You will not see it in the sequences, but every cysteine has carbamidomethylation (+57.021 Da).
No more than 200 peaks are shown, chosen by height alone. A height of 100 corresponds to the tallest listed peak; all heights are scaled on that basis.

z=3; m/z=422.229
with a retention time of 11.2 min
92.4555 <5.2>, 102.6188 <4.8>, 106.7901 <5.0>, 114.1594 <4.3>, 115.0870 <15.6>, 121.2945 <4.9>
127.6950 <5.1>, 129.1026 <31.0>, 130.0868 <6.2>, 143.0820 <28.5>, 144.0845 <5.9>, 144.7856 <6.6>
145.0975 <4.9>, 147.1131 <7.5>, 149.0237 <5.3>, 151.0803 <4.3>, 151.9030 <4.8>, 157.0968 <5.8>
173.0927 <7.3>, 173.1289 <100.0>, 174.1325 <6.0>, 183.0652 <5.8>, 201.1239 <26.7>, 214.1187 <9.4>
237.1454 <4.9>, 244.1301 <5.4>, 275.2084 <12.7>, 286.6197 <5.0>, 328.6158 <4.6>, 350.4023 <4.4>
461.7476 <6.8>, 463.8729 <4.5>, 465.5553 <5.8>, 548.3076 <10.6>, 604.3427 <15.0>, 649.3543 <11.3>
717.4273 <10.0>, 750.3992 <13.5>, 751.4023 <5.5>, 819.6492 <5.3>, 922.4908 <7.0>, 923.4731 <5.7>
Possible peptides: {"SLAAATTTSADKK": 0.99}
Modified residues: none
Chemical formula: C52H93N15O21
Monoisotopic mass: 1263.6670 Da
Intensity explained: 72%
Source protein: Non-specific lipid-transfer protein 8 (LTP8, Q9ZPW9)
Location: 59-71
Neutral mass: 1263.665 Da
Assignments: 115.0870: internal AA-28; 129.1026: y1-18; 130.0868: y1-17; 143.0820: internal AA; 144.0845: internal AA 13C; 145.0975: internal AT-28; 147.1131: y1; 173.0927: internal AT; 173.1289: a2; 174.1325: a2 13C; 201.1239: b2; 214.1187: internal AAA; 244.1301: internal DK; 275.2084: y2; 461.7476: y9^2; 548.3076: y5; 649.3543: y6; 750.3992: y7; 751.4023: y7 13C; 922.4908: y9

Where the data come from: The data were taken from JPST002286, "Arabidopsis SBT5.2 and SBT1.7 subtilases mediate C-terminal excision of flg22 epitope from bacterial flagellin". Proteins were subjected to digestion with trypsin. Fragmentation was carried out by HCD, with Q Exactive as the instrument.